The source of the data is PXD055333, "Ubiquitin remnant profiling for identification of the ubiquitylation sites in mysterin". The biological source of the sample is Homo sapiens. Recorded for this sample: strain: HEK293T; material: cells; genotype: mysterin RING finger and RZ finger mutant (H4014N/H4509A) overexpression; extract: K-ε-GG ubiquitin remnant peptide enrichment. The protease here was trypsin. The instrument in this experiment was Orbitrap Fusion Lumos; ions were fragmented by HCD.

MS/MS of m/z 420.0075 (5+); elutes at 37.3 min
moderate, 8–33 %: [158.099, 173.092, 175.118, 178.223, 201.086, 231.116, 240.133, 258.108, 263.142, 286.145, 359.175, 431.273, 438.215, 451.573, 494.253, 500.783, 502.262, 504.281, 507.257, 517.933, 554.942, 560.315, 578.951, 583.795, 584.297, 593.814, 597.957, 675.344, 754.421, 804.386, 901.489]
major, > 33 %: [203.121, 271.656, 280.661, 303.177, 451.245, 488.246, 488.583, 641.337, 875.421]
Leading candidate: MVQEAEK[GG]YKAEDEKQR
Conf.: 98%
Modifications: a diglycine remnant of ubiquitin on K7
Formula: C87H142N26O32S
Share of listed intensity explained: 56%
Bond coverage: 11 of 15
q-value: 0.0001
Protein: Heat shock cognate 71 kDa protein (HSPA8, P11142)
Residues: 518-533
Observed mass: 2095.001 Da
Matched peaks: 173.092 [int EA-CO], 175.118 [y1+], 201.086 [int EA], 203.121 [a2+], 231.116 [b2+], 258.108 [int QE], 271.656 [y4-H2O++], 280.661 [y4++], 303.177 [y2+], 359.175 [b3+], 431.273 [y3+], 438.215 [y7++], 502.262 [y8++], 560.315 [y4+], 583.795 [y9++], 584.297 [y9++ M+1], 675.344 [y5+], 804.386 [y6+], 875.421 [y7+]